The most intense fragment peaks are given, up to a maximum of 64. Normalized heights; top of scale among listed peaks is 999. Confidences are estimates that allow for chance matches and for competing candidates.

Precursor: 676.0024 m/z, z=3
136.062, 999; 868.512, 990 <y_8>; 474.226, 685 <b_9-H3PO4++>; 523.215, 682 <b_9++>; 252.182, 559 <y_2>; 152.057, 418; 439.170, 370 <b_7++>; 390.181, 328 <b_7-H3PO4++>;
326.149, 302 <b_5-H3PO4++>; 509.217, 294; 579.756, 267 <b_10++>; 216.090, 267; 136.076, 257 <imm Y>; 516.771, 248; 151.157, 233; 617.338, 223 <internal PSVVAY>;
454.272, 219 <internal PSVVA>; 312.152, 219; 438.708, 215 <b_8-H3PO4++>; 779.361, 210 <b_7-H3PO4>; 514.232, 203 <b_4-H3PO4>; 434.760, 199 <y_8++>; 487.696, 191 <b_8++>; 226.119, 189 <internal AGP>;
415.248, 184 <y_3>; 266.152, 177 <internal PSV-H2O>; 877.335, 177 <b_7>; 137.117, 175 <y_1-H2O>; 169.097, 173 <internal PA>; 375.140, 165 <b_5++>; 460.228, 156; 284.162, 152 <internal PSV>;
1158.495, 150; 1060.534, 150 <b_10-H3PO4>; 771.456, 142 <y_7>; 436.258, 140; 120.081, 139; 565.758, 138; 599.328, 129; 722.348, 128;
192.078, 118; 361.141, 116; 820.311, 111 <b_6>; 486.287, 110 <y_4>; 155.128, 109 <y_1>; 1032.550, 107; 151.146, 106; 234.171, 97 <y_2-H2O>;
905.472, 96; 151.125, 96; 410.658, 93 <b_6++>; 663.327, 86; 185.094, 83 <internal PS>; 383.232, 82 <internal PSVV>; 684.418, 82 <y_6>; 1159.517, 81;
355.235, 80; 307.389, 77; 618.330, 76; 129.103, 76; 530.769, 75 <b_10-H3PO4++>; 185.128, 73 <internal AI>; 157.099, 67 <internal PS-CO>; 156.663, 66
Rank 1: R[Label:13C(6)15N(4)]YS[Phospho]DHAGPAIPSVVAYPK[Label:13C(6)15N(2)]
Match confidence: confident
Molecular formula: C76[13C]12H135N18[15N]6O28P; Calculated monoisotopic mass: 2024.9840 Da; Error: +0.7 ppm; Share of listed intensity explained: 64%; Bond coverage: 12 of 17; Protein match: MAP/microtubule affinity-regulating kinase 3 (MARK3, P27448); Residues whose order the peaks leave open: R1-H5

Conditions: The sample was sourced from Homo sapiens. Instrument of acquisition: Orbitrap Fusion.